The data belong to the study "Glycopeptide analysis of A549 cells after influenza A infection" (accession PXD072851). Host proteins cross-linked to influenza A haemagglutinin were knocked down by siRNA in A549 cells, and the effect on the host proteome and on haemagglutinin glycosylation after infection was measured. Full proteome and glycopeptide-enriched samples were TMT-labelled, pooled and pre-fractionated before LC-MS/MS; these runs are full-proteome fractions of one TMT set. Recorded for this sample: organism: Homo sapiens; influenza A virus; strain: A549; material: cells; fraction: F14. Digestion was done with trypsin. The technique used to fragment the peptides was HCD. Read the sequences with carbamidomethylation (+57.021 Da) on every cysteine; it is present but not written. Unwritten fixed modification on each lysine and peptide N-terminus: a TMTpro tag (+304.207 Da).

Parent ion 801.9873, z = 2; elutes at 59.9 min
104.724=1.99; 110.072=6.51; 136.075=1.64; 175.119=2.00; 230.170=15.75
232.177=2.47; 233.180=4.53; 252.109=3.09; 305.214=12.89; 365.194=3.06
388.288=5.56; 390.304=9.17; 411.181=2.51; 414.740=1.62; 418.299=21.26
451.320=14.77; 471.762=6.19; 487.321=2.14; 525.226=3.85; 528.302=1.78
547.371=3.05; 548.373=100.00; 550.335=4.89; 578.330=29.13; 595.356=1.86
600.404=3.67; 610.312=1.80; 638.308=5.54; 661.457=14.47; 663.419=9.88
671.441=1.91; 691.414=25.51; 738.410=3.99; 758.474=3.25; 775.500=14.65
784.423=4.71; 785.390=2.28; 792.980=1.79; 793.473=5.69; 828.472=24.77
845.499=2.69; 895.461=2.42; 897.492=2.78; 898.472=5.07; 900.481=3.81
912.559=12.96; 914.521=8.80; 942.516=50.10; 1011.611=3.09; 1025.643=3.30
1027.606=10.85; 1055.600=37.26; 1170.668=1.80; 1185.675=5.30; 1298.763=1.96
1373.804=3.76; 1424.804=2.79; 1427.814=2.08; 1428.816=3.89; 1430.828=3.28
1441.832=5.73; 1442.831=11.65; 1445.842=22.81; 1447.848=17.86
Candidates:
* LCLHNLPK: secure, 99%
Modifications: only the fixed ones
Formula: C60[13C]14H125N15[15N]4O17S
Bond coverage: 7 of 7
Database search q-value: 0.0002
From protein: RNA-binding protein 28 (RBM28, Q9NW13)
Location: 489-496
What each peak is: 110.072 (imm(H)), 252.109 (internal HN), 305.214 (whole tag), 365.194 (internal LHN), 390.304 (a1+), 411.181 (internal CLH), 414.740 (b4++), 418.299 (b1+), 451.320 (y1+), 471.762 (b5++), 525.226 (internal CLHN), 528.302 (b6++), 548.373 (y2+), 550.335 (a2+), 578.330 (b2+), 661.457 (y3+), 663.419 (a3+), 691.414 (b3+), 758.474 (y4-NH3+), 775.500 (y4+), 792.980 (parent-H2O++), 793.473 (parent-NH3++), 828.472 (b4+), 912.559 (y5+), 914.521 (a5+), 942.516 (b5+), 1025.643 (y6+), 1027.606 (a6+), 1055.600 (b6+), 1185.675 (y7+)